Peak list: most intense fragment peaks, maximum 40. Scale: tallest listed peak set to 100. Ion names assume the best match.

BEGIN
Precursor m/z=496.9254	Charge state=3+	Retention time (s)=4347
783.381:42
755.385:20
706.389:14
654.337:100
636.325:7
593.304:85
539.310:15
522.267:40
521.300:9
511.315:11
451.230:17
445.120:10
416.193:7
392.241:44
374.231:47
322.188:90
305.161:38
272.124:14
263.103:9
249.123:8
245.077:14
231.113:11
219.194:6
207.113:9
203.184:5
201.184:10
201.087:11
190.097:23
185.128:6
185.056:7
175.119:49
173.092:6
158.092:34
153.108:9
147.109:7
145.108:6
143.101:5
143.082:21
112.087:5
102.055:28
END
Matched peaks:
* 175.12 = y1 +R
* 322.19 = y2 +F
* 451.23 = y3 +E
* 522.27 = y4 +A
* 593.30 = y5 +A
* 706.39 = y6 +I
* 392.24 = b1 +(+304.21)-S
* 539.31 = b2 +F
* 654.34 = b3 +D
* 783.38 = b4 +E
* 158.09 = y1-NH3
* 305.16 = y2-NH3
* 521.30 = b2-H2O
* 636.33 = b3-H2O
* 511.32 = a2
* 755.39 = a4
* 143.08 = int(AA)
* 173.09 = int(AE-CO)
* 185.13 = int(IA)
* 201.09 = int(AE)
* 245.08 = int(DE)
* 263.10 = int(FD)
* 272.12 = int(AAE)
* 102.06 = imm(E)
* 112.09 = imm(R-NH3)
Top candidate: (+304.21)-SFDEIAAEFR - 0.99
Modified residues: an iTRAQ 8-plex tag on the N-terminus; Chemical formula: C60[13C]7H101N16[15N]O21; Mass error: -1.3 ppm; Share of listed intensity explained: 81%; Bonds covered: 9 of 9; Neutral mass: 1487.754 Da

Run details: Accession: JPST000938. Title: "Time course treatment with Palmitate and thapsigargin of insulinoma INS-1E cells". Sample source (organism): Rattus rattus. The sample: material: INS-1E insulinoma cells; strain: INS-1E. Enzyme used for proteolysis: trypsin. Measured on LTQ Orbitrap Velos (HCD).